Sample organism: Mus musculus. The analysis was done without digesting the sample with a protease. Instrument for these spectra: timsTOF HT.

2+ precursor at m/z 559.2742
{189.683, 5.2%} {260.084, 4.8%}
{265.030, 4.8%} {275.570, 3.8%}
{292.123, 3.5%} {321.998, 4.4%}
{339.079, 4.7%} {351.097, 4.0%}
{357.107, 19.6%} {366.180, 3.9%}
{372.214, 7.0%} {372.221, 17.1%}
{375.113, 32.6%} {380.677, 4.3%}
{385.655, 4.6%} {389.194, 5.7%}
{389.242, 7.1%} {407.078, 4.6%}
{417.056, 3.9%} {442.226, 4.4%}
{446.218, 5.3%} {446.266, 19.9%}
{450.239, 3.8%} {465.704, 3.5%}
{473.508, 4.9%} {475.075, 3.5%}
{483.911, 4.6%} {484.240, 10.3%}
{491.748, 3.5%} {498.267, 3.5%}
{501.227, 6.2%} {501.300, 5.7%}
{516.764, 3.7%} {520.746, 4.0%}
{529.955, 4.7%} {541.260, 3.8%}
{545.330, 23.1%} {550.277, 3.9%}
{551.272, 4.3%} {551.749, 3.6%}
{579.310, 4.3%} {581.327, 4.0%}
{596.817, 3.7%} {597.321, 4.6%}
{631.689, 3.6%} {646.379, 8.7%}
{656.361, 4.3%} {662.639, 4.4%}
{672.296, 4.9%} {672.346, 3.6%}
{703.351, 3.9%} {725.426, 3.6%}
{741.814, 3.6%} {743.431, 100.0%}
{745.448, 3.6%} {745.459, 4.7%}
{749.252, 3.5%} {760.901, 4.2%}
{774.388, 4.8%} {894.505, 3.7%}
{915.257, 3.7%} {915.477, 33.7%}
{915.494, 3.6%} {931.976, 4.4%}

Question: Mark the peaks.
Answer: y3 at 389.242 | y4 at 446.266 | y5 at 545.330 | y6 at 646.379 | y7 at 743.431 | y7²⁺ at 372.221 | y9 at 915.477 | b3 at 260.084 | b4 at 375.113 | b7 at 672.296 | y3-NH3 at 372.214 | y7-H2O at 725.426 | b4-H2O at 357.107 | precursor-H2O²⁺ at 550.277 | internal-PTVGE at 484.240

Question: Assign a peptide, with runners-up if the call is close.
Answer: {"SDGDPTVGELK": "99%"}

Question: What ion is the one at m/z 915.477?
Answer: m/z 915.477 is identified as y9, representing the last 9 residues (GDPTVGELK), charge 1+.

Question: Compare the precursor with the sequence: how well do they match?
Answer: The deviation from the calculated m/z of 559.2722 is +3.5 ppm.